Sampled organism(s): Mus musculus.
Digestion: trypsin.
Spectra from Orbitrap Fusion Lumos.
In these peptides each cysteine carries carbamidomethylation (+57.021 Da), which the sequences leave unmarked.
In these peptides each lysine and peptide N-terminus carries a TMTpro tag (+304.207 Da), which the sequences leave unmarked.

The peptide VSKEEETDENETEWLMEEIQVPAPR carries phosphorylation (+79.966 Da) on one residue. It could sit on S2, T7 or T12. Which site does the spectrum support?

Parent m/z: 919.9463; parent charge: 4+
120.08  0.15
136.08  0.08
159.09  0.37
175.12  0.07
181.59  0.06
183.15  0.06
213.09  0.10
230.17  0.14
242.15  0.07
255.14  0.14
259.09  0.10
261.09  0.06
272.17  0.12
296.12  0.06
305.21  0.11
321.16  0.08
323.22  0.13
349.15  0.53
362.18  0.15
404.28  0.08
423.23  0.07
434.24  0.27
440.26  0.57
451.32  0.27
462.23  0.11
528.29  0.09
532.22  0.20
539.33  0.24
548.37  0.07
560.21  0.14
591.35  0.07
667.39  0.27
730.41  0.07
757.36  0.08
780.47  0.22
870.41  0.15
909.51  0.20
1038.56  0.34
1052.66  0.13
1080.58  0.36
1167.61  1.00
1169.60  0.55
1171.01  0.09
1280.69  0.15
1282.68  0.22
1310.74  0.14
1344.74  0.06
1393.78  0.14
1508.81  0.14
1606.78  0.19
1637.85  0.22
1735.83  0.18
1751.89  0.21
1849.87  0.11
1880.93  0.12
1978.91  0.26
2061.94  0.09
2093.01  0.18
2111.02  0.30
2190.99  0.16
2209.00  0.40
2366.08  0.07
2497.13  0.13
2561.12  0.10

Site: T7. Peptide: VSKEEET[+79.9663]DENETEWLMEEIQVPAPR. Placement on T7 fits b5^2+ at 591.35, b4 at 1052.66 and b6 at 1310.74; placement on S2 does not. Localization to T7 is in line with b8 at 1606.78, b9 at 1735.83 and b11 at 1978.91; localization to T12 is not.

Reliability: secure, 99%
Labelled peaks:
  175.12 y1
  272.17 y2
  440.26 y4
  539.33 y5
  667.39 y6
  780.47 y7
  909.51 y8
  1038.56 y9
  1169.60 y10
  1282.68 y11
  404.28 b1
  1052.66 b4
  591.35 b5^2+
  1310.74 b6
  1606.78 b8
  1735.83 b9
  1849.87 b10
  1978.91 b11
  2209.00 b13
  255.14 y2-NH3
  423.23 y4-NH3
  1393.78 b7-H3PO4
  1508.81 b8-H3PO4
  1637.85 b9-H3PO4
  1751.89 b10-H3PO4
  1880.93 b11-H3PO4
  2061.94 b12-H2O
  2111.02 b13-H3PO4
  2190.99 b13-H2O
  242.15 int(IQ)
  259.09 int(EE)
  261.09 int(ME)
  159.09 imm(W)
  305.21 intact tag